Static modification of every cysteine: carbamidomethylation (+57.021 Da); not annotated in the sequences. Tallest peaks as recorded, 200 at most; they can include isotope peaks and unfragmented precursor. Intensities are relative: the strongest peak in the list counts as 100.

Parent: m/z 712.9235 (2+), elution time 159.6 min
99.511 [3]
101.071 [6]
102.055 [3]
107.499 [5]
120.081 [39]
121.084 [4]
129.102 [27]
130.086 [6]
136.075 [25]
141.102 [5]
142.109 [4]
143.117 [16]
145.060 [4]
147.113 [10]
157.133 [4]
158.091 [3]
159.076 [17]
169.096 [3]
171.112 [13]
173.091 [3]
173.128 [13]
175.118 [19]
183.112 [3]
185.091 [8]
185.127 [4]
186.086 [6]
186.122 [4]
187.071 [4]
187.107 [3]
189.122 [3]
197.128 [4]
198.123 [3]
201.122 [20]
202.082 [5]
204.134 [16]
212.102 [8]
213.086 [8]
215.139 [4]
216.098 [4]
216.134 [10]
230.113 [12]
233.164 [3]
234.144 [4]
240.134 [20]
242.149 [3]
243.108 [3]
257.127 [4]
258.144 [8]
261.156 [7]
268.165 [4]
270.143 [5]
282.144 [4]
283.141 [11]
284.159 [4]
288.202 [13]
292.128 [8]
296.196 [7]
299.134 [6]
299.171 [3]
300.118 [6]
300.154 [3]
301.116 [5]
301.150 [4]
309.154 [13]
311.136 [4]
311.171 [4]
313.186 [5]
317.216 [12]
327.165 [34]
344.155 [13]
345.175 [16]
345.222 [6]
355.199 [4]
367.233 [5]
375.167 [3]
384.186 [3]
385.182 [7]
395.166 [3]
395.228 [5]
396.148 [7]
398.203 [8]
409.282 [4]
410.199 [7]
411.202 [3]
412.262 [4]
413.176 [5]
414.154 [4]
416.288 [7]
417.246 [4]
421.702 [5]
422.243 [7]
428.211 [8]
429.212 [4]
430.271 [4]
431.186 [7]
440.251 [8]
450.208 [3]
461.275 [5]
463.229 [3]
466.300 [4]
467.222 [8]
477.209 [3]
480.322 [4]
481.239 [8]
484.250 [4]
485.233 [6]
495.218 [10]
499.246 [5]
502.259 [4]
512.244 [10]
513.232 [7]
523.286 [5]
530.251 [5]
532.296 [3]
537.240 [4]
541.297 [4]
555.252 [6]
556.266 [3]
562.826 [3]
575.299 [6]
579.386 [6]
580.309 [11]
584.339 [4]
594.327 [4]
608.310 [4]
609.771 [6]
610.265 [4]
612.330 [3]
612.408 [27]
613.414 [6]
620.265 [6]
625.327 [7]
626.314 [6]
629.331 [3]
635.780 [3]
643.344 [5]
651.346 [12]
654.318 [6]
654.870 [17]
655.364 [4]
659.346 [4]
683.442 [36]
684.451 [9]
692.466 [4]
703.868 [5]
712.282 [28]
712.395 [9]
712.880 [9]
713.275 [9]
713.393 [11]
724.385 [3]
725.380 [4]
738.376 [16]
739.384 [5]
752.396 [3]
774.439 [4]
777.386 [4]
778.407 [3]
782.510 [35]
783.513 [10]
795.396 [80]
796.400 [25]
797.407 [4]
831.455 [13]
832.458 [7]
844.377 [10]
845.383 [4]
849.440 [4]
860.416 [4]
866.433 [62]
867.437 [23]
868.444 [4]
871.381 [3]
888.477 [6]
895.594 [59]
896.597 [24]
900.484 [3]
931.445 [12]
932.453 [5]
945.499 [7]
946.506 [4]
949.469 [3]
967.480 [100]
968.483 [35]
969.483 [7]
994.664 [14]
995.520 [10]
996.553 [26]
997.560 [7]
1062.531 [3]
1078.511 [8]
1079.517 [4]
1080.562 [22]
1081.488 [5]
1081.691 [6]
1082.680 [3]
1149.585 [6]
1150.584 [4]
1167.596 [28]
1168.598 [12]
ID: TGANSVLVAPVVIGK 0.99
Molecular formula: C64H113N17O19
Calculated mass: 1423.8399 Da
Error: -5.2 ppm
Explained intensity: 25%
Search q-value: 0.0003
Ion assignments:
- 129.102: y1-H2O
- 130.086: y1-NH3
- 147.113: y1
- 159.076: b2
- 186.122: y2-H2O
- 187.107: y2-NH3
- 204.134: y2
- 212.102: b3-H2O
- 230.113: b3
- 243.108: internal-GAN
- 268.165: internal-VAP
- 283.141: internal-NSV-H2O
- 296.196: internal-PVV
- 301.150: internal-NSV
- 317.216: y3
- 344.155: b4
- 367.233: internal-VAPV
- 409.282: internal-PVVI
- 413.176: b5-H2O
- 416.288: y4
- 431.186: b5
- 466.300: internal-PVVIG
- 502.259: a6
- 512.244: b6-H2O
- 513.232: b6-NH3
- 530.251: b6
- 612.408: y6
- 613.414: y6 isotope
- 625.327: b7-H2O
- 626.314: b7-NH3
- 643.344: b7
- 683.442: y7
- 684.451: y7 isotope
- 725.380: b8-NH3
- 782.510: y8
- 783.513: y8 isotope
- 895.594: y9
- 896.597: y9 isotope
- 994.664: y10
- 1081.691: y11

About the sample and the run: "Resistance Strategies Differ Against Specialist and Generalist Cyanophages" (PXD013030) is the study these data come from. The sample: organism: Synechococcus; treatment: cyanophage infection. Enzymatic digestion was performed using trypsin. Peptides were fragmented with HCD and the spectra were recorded on Q Exactive.